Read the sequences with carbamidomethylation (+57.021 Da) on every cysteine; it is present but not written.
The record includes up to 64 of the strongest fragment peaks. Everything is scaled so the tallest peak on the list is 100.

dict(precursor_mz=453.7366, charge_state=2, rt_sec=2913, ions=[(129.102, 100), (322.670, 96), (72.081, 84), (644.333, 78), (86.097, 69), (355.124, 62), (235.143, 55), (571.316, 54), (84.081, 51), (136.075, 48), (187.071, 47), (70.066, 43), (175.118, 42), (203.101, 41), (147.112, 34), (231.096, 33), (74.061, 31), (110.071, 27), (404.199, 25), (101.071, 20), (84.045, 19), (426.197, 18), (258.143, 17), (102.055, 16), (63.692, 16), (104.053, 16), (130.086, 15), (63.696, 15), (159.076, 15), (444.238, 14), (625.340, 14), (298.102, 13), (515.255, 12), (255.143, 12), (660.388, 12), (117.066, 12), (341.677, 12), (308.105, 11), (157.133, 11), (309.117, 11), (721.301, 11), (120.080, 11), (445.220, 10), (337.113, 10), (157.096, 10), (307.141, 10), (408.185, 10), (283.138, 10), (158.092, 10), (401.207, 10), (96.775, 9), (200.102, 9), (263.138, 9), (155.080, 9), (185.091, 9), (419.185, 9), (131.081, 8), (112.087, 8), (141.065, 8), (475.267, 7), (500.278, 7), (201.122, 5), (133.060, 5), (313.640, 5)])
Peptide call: VYPKEDR (75%)
Observed mass: 905.459 Da
Marked peaks: [(70.066, "P immonium"), (72.081, "V immonium"), (84.045, "E-H2O immonium"), (84.081, "K-NH3 immonium"), (102.055, "E immonium"), (112.087, "R-NH3 immonium"), (136.075, "Y immonium"), (158.092, "y1-NH3"), (175.118, "y1"), (235.143, "a2"), (263.138, "b2"), (322.670, "y5²⁺"), (404.199, "y6²⁺"), (419.185, "y3"), (445.220, "prec-NH3²⁺"), (644.333, "y5")]

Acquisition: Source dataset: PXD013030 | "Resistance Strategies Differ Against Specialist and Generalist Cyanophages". Sample details: organism: Synechococcus; treatment: cyanophage infection. Proteins were proteolysed with trypsin. Tandem mass spectra were obtained on Q Exactive by means of HCD fragmentation.